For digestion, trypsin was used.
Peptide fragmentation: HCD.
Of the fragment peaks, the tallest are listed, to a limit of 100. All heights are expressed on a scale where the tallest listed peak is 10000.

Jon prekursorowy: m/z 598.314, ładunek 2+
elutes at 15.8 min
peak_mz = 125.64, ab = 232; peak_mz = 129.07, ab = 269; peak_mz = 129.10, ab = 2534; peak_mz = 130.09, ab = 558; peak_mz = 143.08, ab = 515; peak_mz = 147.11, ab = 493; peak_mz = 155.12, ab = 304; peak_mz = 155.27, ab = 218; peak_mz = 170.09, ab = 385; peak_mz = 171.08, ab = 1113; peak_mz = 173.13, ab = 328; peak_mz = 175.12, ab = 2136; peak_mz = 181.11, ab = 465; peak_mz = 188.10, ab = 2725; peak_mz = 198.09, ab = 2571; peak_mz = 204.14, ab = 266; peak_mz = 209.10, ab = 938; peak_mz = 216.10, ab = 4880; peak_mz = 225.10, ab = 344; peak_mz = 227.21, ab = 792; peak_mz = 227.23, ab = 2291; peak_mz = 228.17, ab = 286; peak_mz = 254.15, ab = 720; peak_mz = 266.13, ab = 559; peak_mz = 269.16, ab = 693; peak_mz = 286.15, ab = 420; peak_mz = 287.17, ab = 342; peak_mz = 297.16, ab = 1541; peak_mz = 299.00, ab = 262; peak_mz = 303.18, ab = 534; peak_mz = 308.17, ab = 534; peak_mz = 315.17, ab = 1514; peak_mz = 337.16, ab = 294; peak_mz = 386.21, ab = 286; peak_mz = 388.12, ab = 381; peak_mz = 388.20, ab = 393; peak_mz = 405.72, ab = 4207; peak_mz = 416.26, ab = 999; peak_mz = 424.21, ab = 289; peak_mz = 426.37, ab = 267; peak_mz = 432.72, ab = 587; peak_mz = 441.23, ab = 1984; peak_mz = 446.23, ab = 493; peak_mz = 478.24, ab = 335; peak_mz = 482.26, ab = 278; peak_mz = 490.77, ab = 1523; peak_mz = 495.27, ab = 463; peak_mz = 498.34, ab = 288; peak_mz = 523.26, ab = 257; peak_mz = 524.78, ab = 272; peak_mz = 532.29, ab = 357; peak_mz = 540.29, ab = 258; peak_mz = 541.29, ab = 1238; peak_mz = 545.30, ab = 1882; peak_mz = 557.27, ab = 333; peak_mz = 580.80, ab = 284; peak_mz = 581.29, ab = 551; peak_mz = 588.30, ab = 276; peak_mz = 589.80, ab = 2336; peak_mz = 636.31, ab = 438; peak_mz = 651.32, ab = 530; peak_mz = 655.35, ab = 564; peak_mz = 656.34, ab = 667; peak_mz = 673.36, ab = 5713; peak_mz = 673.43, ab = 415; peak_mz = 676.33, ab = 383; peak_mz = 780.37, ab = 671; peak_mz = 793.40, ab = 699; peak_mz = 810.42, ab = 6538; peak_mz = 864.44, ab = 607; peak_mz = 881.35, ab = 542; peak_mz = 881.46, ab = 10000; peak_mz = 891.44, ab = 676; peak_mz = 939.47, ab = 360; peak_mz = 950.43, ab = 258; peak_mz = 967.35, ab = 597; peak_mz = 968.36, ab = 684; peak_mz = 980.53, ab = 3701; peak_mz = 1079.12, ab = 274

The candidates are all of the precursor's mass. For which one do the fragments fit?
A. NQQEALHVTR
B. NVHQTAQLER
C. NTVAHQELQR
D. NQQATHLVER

Option C. Number of matched b and y ions: 2 for A, 4 for B, 18 for C and 3 for D.

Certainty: 0.99
Fragment annotation: y1 = 175.12; internal-AH-CO = 181.11; a2 = 188.10; b2-H2O = 198.09; internal-AH = 209.10; b2 = 216.10; internal-HQ = 266.13; y2-NH3 = 286.15; a3 = 287.17; b3-H2O = 297.16; y2 = 303.18; internal-VAH = 308.17; b3 = 315.17; internal-AHQ = 337.16; b4 = 386.21; y6²⁺ = 405.72; y3 = 416.26; y7-NH3²⁺ = 432.72; y7²⁺ = 441.23; y8-NH3²⁺ = 482.26; y8²⁺ = 490.77; a5 = 495.27; b5 = 523.26; y9-H2O²⁺ = 532.29; y9²⁺ = 541.29; y4 = 545.30; precursor-NH3²⁺ = 589.80; b6 = 651.32; y5-H2O = 655.35; y5-NH3 = 656.34; y5 = 673.36; b7 = 780.37; y6-NH3 = 793.40; y6 = 810.42; y7-NH3 = 864.44; y7 = 881.46; y8 = 980.53